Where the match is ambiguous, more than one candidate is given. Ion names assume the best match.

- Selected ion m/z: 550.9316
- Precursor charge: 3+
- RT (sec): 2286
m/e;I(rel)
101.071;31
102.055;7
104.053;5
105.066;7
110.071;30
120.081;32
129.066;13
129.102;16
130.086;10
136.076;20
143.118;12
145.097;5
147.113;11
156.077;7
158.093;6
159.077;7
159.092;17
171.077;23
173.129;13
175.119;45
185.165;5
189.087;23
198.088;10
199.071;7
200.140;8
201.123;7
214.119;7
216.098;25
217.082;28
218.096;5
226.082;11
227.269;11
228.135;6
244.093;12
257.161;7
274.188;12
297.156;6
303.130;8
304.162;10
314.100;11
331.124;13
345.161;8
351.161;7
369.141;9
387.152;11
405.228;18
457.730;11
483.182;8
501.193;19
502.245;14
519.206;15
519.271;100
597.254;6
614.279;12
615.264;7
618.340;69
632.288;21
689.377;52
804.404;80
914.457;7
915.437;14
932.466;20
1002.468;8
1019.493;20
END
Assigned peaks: 519.271 y4; 804.404 y7; 618.340 y5; 689.377 y6; 175.119 y1; 101.071 immonium Q; 217.082 b2; 216.098 int TN; 189.087 a2; 632.288 b6; 932.466 y8; 1019.493 y9; 501.193 b5-H2O; 405.228 y3; 519.206 b5; 502.245 y4-NH3; 915.437 y8-NH3; 173.129 int LS-CO; 331.124 int SQD; 274.188 y2; 244.093 int QD; 614.279 b6-H2O; 457.730 y8-H2O 2+; 387.152 b4-H2O; 198.088 int TN-H2O; 200.140 int NL-CO; 1002.468 y9-NH3; 303.130 int STN; 345.161 int VNM; 214.119 int VN; 914.457 y8-H2O; 615.264 b6-NH3; 201.123 int LS; 257.161 y2-NH3; 199.071 b2-H2O; 158.093 y1-NH3; 228.135 int NL; 104.053 immonium M
First choice: TDSTNLSQDAVNMVR, probability 99%
Modifications: none; Calculated monoisotopic mass: 1649.7679 Da; Order not fixed by the main ion series: T1-D2, S3-N5

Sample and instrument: The peptides result from digestion with trypsin. Peptides were fragmented with HCD.